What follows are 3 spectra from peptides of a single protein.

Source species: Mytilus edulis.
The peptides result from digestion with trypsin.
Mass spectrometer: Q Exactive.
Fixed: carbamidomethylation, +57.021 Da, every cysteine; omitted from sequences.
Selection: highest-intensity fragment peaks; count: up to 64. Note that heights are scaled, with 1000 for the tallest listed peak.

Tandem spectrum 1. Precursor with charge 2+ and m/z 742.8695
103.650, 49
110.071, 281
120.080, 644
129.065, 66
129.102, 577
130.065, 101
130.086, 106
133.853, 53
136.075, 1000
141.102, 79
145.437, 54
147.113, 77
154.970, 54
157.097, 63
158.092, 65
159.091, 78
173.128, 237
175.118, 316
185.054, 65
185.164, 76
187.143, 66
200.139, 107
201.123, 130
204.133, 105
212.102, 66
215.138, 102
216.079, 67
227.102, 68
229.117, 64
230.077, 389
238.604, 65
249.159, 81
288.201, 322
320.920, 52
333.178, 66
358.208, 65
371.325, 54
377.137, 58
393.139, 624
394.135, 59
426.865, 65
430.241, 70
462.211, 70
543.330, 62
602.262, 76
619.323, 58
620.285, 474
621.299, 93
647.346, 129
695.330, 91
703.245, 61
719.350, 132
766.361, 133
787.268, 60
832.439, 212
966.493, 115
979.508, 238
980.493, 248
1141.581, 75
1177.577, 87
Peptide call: NDYLFLVGTEEGK
Reliability: 99%
Explained peaks: {"F immonium": 120.080, "y1-H2O+": 129.102, "y1-NH3+": 130.086, "Y immonium": 136.075, "y1+": 147.113, "int. VG": 157.097, "y2+": 204.133, "b2+": 230.077, "y3+": 333.178, "b3+": 393.139, "y4+": 462.211, "y11-H2O++": 619.323, "y6+": 620.285, "y7+": 719.350, "y8+": 832.439, "y9+": 979.508}

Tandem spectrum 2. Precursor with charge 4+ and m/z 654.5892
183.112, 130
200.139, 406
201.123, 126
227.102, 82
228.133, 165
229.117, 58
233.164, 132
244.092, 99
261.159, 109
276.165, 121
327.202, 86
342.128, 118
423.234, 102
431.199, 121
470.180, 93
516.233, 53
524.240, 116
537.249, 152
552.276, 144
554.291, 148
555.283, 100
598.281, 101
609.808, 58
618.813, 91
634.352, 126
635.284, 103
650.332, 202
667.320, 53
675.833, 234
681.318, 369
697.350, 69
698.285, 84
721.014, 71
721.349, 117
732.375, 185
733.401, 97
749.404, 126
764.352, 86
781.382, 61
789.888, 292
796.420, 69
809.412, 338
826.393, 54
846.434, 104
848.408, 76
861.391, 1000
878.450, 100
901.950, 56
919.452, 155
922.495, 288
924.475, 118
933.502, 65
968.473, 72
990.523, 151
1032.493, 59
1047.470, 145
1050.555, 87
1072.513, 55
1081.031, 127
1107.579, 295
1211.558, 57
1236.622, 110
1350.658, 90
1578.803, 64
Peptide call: NLVKPEDQLDLNEGQLKEEFTR
Reliability: 99%
Explained peaks: {"a2+": 200.139, "int. LD-CO": 201.123, "int. PE": 227.102, "b2+": 228.133, "int. LD": 229.117, "int. DQ": 244.092, "y2+": 276.165, "b3+": 327.202, "int. PED": 342.128, "y3+": 423.234, "y4+": 552.276, "y9++": 554.291, "y10-H2O++": 609.808, "y10++": 618.813, "parent-NH3++++": 650.332, "y11-NH3++": 667.320, "y11++": 675.833, "y5+": 681.318, "y18+++": 721.014, "y18+++ isotope": 721.349, "y12++": 732.375, "y13-NH3++": 781.382, "y13++": 789.888, "b7+": 796.420, "y6+": 809.412, "y14++": 846.434, "y15-NH3++": 901.950, "y7+": 922.495, "b8+": 924.475, "y17++": 1032.493, "y8+": 1050.555, "y18-NH3++": 1072.513, "y9+": 1107.579, "y10+": 1236.622, "y11+": 1350.658}

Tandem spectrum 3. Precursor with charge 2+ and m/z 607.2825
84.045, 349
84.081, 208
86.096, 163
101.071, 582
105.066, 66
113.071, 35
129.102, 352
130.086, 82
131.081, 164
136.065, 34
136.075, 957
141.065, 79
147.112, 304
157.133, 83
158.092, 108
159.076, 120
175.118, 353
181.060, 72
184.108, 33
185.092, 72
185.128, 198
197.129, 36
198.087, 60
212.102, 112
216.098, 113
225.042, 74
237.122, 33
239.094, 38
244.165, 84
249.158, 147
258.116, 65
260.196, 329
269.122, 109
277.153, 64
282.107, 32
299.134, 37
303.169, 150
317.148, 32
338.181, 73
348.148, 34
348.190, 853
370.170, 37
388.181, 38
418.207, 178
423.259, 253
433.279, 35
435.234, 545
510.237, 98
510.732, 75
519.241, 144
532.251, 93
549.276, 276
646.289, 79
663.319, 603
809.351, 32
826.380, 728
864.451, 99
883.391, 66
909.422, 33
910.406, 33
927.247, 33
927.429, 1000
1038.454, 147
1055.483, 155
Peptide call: ASQTYNNPYR
Reliability: 99%
Explained peaks: {"Q-NH3 immonium": 84.045, "Q immonium": 101.071, "a2+": 131.081, "Y immonium": 136.075, "b2-H2O+": 141.065, "y1-NH3+": 158.092, "b2+": 159.076, "y1+": 175.118, "int. NP-CO": 184.108, "int. SQ-H2O": 198.087, "int. NP": 212.102, "int. SQ": 216.098, "b3-H2O+": 269.122, "y2+": 338.181, "b4-H2O+": 370.170, "b4+": 388.181, "y3-NH3+": 418.207, "y3+": 435.234, "y8-H2O++": 519.241, "y4-NH3+": 532.251, "y4+": 549.276, "y5-NH3+": 646.289, "y5+": 663.319, "y6-NH3+": 809.351, "y6+": 826.380, "y7-H2O+": 909.422, "y7-NH3+": 910.406, "y7+": 927.429, "y8-NH3+": 1038.454, "y8+": 1055.483}

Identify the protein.
DNAI1 (MEDL_55957, A0A8S3UJ48).

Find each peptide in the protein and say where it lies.
NLVKPEDQLDLNEGQLKEEFTR (66-87), ASQTYNNPYR (213-222), NDYLFLVGTEEGK (518-530).

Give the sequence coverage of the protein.
Of the 731 residues in the protein, the peptides cover 45, or 6%.